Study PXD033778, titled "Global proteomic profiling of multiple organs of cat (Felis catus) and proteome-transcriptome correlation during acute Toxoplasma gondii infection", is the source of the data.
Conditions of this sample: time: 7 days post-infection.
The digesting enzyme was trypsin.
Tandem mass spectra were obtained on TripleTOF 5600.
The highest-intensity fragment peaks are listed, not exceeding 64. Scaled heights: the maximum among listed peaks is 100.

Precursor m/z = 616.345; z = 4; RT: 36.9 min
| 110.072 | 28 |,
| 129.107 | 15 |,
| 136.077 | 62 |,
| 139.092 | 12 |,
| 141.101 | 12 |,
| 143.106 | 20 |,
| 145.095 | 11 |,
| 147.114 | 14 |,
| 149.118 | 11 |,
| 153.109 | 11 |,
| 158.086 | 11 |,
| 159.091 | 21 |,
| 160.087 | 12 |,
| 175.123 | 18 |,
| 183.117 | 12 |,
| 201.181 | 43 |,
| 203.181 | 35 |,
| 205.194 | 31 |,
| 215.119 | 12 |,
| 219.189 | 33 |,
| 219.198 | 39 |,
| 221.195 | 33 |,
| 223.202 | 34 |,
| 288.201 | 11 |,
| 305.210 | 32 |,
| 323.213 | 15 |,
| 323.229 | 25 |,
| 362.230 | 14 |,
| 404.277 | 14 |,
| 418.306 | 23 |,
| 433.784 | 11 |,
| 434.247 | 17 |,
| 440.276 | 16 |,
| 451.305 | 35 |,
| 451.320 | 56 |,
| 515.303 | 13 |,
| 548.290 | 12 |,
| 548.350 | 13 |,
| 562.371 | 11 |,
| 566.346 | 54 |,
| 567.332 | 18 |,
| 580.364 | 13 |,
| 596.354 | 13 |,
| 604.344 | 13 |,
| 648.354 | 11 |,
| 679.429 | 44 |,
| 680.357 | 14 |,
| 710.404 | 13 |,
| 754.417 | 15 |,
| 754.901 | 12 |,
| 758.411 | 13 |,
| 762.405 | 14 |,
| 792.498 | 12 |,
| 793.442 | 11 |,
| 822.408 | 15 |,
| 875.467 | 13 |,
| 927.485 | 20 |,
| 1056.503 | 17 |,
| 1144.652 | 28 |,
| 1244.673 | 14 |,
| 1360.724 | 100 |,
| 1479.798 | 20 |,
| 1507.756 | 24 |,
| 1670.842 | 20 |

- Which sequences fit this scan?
  [iTRAQ8plex]-EK[iTRAQ8plex]YDTDFYILDK[iTRAQ8plex] (confidence 99%)

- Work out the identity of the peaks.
  136.077 -> immonium Y; 433.784 -> b2(2+); 434.247 -> b1; 451.320 -> y1; 515.303 -> b3(2+); 566.346 -> y2; 679.429 -> y3; 792.498 -> y4; 1144.652 -> b4; 1360.724 -> b6; 1670.842 -> b8

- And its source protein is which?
  Aspartate--tRNA ligase, cytoplasmic (DARS1, A0ABI7YHC1), residues 382 to 393.

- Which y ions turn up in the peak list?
  y1, y2, y3 and y4.

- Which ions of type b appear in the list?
  b1, b2, b3, b4, b6 and b8.

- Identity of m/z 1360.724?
  The identity of the m/z 1360.724 peak is b6: the first 6 residues (EKYDTD), charge 1+.